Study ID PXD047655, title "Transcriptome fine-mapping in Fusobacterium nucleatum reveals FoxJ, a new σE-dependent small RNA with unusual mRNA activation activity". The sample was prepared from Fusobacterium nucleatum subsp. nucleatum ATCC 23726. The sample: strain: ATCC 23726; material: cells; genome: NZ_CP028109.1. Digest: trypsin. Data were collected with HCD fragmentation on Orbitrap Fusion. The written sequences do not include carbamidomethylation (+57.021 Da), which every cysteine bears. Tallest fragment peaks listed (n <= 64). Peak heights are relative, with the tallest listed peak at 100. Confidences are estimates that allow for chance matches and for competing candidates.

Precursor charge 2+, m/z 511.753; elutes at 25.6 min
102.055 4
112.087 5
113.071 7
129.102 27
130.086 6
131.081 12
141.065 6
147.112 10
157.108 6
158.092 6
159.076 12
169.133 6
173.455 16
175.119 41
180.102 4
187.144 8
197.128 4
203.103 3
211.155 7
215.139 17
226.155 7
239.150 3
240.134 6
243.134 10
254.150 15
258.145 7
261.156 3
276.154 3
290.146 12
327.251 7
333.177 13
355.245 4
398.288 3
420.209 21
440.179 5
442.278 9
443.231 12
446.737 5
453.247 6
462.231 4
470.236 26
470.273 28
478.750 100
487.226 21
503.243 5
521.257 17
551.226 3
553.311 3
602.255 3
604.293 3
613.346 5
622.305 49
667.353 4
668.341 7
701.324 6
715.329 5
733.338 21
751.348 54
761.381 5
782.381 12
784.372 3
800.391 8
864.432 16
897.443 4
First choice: GTIETTSGEK [very strong, 99%]
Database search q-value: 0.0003; Organism: Fusobacterium nucleatum; Order not shown by the fragments: G1-T2
Matched peaks: 751.348 is y7 | 622.305 is y6 | 129.102 is y1-H2O | 420.209 is y4 | 733.338 is y7-H2O | 521.257 is y5 | 864.432 is y8 | 254.150 is b3-H2O | 333.177 is y3 | 159.076 is b2 | 131.081 is a2 | 147.112 is y1 | 258.145 is y2-H2O | 130.086 is y1-NH3 | 141.065 is b2-H2O | 503.243 is p-NH3(2+) | 102.055 is immonium E | 276.154 is y2 | 604.293 is y6-H2O